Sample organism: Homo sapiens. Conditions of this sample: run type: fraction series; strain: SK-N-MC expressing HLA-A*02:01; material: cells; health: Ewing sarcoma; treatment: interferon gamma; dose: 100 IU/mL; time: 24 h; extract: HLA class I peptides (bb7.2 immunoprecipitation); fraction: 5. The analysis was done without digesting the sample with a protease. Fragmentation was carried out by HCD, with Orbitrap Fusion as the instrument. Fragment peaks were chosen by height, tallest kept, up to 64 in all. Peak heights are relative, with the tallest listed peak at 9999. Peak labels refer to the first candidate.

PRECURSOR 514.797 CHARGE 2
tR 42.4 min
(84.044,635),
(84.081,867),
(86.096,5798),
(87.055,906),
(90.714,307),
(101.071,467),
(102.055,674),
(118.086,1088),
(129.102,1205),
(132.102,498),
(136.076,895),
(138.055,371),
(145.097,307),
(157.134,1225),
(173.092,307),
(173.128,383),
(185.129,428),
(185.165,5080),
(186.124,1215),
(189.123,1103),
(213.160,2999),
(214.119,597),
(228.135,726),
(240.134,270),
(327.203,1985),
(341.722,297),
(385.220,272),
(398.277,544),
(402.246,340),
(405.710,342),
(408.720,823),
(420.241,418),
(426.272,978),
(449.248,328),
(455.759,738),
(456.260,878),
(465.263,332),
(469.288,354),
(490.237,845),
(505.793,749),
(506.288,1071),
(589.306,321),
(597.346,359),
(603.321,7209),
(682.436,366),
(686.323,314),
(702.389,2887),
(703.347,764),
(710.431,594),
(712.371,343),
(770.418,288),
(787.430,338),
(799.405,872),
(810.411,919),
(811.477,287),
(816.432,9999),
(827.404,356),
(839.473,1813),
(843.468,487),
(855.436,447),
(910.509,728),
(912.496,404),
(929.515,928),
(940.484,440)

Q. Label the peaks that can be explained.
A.
132.102,y_1
402.246,y_3
603.321,y_5
702.389,y_6
816.432,y_7
408.720,y_7^2
929.515,y_8
465.263,y_8^2
213.160,b_2
327.203,b_3
426.272,b_4
449.248,b_8^2
385.220,y_3-NH3
799.405,y_7-NH3
912.496,y_8-NH3
456.260,y_8-H2O^2
185.165,a_2
398.277,a_4
505.793,precursor-H2O^2
506.288,precursor-NH3^2
186.124,internal NV-CO
214.119,internal NV
228.135,internal LN
86.096,imm(L/I)
87.055,imm(N)

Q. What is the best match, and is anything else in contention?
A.
1. VLNVSNNRL, 0.99

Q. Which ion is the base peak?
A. It is y_7 at m/z 816.432: the last 7 residues (NVSNNRL), charge 1+.